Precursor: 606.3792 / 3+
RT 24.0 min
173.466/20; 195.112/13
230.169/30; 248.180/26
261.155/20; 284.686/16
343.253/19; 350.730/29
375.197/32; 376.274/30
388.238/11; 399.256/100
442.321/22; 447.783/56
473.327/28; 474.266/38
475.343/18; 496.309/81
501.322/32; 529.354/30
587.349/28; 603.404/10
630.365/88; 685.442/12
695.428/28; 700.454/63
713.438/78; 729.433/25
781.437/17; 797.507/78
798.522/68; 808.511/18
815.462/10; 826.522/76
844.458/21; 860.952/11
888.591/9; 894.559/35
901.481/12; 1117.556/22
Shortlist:
  [TMT6plex]-LVSPSIPPPPQVK[TMT6plex] | almost certain
Modified residues: a TMT 6/10/11-plex tag on the N-terminus and a TMT 6/10/11-plex tag on K13 | Elemental formula: C80[13C]8H147N17[15N]2O21 | Monoisotopic mass: 1816.1228 Da | Explained intensity: 68% | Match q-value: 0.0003 | Protein match: Phosphoglycerate mutase-like protein (CTHT_0002450, G0RZC2) | Protein's organism: Chaetomium thermophilum | Precursor neutral mass: 1816.116 Da
What each peak is:
173.466/20 "?"; 195.112/13 "int(PP)"
230.169/30 "tag ion"; 248.180/26 "?"
261.155/20 "?"; 284.686/16 "?"
343.253/19 "b1"; 350.730/29 "y4++"
375.197/32 "?"; 376.274/30 "y1"
388.238/11 "?"; 399.256/100 "y5++"
442.321/22 "b2"; 447.783/56 "y6++"
473.327/28 "?"; 474.266/38 "?"
475.343/18 "y2"; 496.309/81 "y7++"
501.322/32 "?"; 529.354/30 "b3"
587.349/28 "?"; 603.404/10 "y3"
630.365/88 "?"; 685.442/12 "a5"
695.428/28 "b5-H2O"; 700.454/63 "y4"
713.438/78 "b5"; 729.433/25 "y12-NH3++"
781.437/17 "?"; 797.507/78 "y5"
798.522/68 "a6"; 808.511/18 "b6-H2O"
815.462/10 "?"; 826.522/76 "b6"
844.458/21 "?"; 860.952/11 "?"
888.591/9 "?"; 894.559/35 "y6"
901.481/12 "?"; 1117.556/22 "?"

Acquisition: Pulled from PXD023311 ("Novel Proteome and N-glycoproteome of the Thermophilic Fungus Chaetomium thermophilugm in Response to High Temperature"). Sample: Thermochaetoides thermophila. Experimental condition: strain: CGMCC 3.17990; material: mycelium; medium: CCM medium; time: 3 days growth; temperature: 30, 50 and 55 °C mixed in one TMT set; fraction: 7. Peptides were generated by digestion with trypsin. Mass spectrometer Q Exactive Plus, fragmentation HCD.